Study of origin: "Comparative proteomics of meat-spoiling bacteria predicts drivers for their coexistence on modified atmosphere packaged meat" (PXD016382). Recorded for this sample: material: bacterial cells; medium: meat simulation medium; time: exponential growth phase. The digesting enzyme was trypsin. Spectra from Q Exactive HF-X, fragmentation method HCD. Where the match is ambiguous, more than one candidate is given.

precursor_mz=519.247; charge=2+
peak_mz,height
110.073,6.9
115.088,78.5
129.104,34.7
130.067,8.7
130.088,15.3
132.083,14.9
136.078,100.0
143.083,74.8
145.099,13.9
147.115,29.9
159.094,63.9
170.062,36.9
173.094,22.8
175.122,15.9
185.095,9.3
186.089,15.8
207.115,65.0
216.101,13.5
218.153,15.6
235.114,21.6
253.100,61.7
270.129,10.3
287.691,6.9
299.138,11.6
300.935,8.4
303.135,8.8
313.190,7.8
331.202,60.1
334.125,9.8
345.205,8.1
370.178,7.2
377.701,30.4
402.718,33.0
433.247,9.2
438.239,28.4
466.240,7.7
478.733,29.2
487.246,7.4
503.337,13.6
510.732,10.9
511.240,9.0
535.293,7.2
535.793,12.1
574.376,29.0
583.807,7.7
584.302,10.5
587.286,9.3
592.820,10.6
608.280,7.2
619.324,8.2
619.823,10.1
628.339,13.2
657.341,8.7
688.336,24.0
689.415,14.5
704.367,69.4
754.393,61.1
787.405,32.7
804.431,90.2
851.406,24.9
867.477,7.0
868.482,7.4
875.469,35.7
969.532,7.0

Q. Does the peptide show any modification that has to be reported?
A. Yes (oxidation on M2).

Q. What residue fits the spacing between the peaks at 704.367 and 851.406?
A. The interval measures 147.039 and matches methionine (M) with oxidation, residue mass 147.035.

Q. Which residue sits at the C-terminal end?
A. Residue: lysine (K).

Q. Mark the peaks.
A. 704.367 -> y7, 159.094 -> imm W, 331.202 -> y3, 129.104 -> y1-18, 787.405 -> y8-64, 147.115 -> y1, 851.406 -> y8, 130.088 -> y1-17, 510.732 -> prec-17(2+), 270.129 -> b2-64, 334.125 -> b2, 313.190 -> y3-18, 487.246 -> prec-64(2+)

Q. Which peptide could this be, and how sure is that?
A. WM[Oxidation]GQSTPSK
Assignment confidence: very strong